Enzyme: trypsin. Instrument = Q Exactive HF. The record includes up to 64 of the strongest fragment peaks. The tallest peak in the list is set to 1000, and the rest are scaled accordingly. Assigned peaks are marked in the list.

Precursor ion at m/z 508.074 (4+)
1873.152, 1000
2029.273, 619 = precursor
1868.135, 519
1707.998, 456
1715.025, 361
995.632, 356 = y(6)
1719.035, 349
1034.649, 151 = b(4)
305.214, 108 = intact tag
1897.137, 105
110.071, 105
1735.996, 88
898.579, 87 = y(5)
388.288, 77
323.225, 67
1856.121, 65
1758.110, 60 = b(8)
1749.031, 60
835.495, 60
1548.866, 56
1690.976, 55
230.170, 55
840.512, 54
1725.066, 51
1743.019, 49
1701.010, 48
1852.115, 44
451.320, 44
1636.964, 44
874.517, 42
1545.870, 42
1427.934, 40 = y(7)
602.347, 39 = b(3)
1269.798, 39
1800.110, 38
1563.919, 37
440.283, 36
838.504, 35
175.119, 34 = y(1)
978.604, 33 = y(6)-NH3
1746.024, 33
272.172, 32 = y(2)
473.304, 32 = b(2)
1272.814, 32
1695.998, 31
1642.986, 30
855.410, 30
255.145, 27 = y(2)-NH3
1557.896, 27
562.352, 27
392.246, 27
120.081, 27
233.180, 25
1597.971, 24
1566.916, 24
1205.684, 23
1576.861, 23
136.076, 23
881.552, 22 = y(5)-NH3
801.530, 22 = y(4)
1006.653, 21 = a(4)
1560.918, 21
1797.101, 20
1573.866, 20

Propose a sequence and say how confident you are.
[TMTpro]-PAEK[TMTpro]PPPK[TMTpro]PR (confidence 0.99)